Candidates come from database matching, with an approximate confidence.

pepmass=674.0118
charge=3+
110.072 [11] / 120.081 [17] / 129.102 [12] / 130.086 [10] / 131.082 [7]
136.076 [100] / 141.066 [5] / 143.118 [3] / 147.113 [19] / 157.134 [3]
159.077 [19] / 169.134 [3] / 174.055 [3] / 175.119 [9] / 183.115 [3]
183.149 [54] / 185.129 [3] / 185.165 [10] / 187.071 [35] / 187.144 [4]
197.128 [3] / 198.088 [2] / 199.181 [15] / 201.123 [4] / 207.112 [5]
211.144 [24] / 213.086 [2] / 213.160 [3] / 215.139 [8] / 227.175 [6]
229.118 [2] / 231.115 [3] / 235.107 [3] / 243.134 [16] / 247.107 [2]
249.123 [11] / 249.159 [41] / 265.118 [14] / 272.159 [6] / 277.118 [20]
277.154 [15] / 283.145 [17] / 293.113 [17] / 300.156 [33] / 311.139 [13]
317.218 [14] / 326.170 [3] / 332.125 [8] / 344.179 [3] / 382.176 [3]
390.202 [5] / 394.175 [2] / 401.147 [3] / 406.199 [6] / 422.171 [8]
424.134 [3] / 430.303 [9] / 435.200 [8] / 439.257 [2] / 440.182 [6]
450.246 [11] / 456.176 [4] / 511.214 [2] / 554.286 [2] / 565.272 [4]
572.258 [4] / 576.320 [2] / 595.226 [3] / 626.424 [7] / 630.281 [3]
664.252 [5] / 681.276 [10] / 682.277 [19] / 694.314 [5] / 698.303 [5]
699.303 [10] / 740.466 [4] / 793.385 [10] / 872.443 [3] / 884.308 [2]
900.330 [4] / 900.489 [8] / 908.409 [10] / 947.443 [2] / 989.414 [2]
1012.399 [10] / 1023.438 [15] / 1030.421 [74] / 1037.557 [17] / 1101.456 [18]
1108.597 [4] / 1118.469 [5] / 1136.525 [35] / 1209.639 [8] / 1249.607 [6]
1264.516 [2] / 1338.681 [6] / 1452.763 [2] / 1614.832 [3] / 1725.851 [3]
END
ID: IYEYLETAHC[+57.0215]NPVLGLK
Confidence: confident, 99%
Modified residues: carbamidomethylation on C10
Theoretical neutral mass: 2019.0135 Da
Source protein: dipeptidase E (LOC118273750, A0A2H1WLQ0)
Residues: 180-196
Taxon: Spodoptera frugiperda
Assigned peaks: 110.072 -> Imm-H; 129.102 -> y1-H2O; 130.086 -> y1-NH3; 136.076 -> Imm-Y; 147.113 -> y1; 249.159 -> a2; 277.154 -> b2; 317.218 -> y3; 406.199 -> b3; 430.303 -> y4; 456.176 -> int(YEY); 626.424 -> y6; 740.466 -> y7; 872.443 -> y15++; 900.489 -> y8; 1037.557 -> y9; 1108.597 -> y10; 1209.639 -> y11; 1338.681 -> y12; 1614.832 -> y14; 1725.851 -> y15-H2O

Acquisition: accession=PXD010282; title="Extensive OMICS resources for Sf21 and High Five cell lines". Organisms in this study: Spodoptera frugiperda and Trichoplusia ni. Experimental condition: strain: Sf21; material: cells; extract: tryptic peptides, high pH reversed-phase prefractionated; method: MaxQuant Andromeda peak list, HCD FTMS. The digest was prepared with trypsin. Where isotope peaks gave a fragment's charge, it was converted to its singly charged m/z.